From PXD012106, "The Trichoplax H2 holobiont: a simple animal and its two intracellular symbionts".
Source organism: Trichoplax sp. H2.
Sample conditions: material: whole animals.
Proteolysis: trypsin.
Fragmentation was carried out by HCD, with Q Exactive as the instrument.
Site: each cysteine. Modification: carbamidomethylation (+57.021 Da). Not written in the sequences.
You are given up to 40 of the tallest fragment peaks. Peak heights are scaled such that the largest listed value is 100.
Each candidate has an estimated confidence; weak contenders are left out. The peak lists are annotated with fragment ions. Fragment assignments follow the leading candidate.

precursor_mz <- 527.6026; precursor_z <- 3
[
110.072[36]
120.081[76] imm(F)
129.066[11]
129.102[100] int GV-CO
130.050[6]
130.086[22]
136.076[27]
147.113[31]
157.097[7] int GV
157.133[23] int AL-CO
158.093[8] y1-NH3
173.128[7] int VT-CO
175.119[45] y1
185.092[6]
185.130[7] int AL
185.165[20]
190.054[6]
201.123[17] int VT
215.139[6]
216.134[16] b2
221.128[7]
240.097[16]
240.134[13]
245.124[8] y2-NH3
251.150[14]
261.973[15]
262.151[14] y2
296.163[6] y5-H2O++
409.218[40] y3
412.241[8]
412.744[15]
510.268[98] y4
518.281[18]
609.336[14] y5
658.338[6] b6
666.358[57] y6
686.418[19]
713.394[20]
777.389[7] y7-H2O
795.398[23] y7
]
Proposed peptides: {"SKEALEQEGVTFSR": "99%"}
Molecular formula: C67H109N19O25
Monoisotopic mass: 1579.7842 Da
Matched intensity: 65%
Bond coverage: 9 of 13
Protein: Small ribosomal subunit protein mS23 (TRIADDRAFT_52685, B3RJU9)
Residues: 114-127
Observed mass: 1579.786 Da
Order not shown by the fragments: S1-K2, E3-E6